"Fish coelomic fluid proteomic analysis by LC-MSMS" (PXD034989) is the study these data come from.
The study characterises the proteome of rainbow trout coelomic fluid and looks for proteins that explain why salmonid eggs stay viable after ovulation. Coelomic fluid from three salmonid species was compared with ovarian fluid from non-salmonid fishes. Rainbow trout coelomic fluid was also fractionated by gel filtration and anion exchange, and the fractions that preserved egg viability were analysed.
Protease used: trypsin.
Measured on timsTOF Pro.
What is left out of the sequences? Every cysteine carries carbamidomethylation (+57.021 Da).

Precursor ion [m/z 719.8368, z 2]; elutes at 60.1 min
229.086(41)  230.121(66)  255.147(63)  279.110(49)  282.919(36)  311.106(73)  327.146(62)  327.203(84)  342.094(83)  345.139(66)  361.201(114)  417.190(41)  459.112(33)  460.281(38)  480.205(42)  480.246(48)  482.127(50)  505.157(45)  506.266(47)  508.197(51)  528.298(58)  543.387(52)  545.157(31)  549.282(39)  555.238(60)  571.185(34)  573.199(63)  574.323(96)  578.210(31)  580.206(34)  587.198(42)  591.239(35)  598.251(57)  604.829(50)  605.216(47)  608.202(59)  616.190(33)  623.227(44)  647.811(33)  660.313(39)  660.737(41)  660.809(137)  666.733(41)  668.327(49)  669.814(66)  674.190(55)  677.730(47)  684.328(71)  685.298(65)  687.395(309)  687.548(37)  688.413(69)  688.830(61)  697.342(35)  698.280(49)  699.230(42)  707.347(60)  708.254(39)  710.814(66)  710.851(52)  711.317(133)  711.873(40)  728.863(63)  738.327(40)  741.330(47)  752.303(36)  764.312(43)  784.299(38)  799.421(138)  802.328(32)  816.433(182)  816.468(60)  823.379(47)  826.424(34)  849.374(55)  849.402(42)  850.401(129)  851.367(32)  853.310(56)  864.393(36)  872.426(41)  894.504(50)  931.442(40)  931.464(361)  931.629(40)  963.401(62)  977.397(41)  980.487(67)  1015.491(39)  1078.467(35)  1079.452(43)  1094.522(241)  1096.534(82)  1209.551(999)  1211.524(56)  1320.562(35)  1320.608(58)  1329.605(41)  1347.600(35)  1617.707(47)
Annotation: 361.201 = y2 +WR; 687.395 = y5 +LNV; 816.433 = y6 +E; 931.464 = y7 +D; 1094.522 = y8 +Y; 1209.551 = y9 +D; 345.139 = b3 +TQD; 508.197 = b4 +Y; 623.227 = b5 +D; 1078.467 = b9; 660.313 = y10-18^2; 605.216 = b5-18; 480.205 = a4; 711.317 = parent-17^2; 327.203 = LNV internal
Rank 1: TQDYDELNVWR [99%]
PTMs: none | Chemical formula: C63H91N17O22 | Calculated monoisotopic mass: 1437.6525 Da | Matched intensity: 38%